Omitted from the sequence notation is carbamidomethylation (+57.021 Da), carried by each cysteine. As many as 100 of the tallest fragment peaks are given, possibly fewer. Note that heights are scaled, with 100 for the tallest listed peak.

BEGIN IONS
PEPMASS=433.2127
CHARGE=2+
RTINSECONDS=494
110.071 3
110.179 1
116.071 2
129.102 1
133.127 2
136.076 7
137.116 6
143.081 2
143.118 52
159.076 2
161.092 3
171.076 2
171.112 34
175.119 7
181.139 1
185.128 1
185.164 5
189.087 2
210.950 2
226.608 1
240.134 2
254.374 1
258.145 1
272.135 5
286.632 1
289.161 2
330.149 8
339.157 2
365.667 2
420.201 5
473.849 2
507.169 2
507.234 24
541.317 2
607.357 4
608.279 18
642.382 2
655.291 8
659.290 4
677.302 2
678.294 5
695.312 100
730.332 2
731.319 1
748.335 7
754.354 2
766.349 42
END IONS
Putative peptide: VASTSMNR
Est. probability: 0.99
Modifications: none
Elemental formula: C33H60N12O13S
Matched intensity: 79%
Backbone bonds with an ion: 7 of 7
Source protein: Kinesin-like protein KIF15 (KIF15, Q9NS87)
Protein positions: 224-231
Organism: Homo sapiens
Stretches of unproven order: none
Ions assigned: 143.118 = a2 | 159.076 = internal AS | 161.092 = internal ST-CO | 171.076 = internal ST-H2O | 171.112 = b2 | 175.119 = y1 | 189.087 = internal ST | 240.134 = b3-H2O | 258.145 = b3 | 272.135 = y2-NH3 | 289.161 = y2 | 339.157 = y6-H2O^2+ | 420.201 = y3 | 507.234 = y4 | 608.279 = y5 | 677.302 = y6-H2O | 695.312 = y6 | 748.335 = y7-H2O | 766.349 = y7

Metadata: The sample was taken from Homo sapiens. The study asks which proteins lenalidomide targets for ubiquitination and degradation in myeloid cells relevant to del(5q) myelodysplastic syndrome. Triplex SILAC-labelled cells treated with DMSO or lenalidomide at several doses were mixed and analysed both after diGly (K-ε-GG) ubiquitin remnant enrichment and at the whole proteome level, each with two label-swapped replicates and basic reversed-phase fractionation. Sample conditions: extract: whole proteome; method: triplex SILAC (light/medium/heavy), basic reversed-phase fractionation, Q Exactive; silac mix: light lenalidomide 1 uM, medium lenalidomide 10 uM, heavy DMSO; fraction: 10. The proteins underwent trypsin digestion. Frag. method: HCD.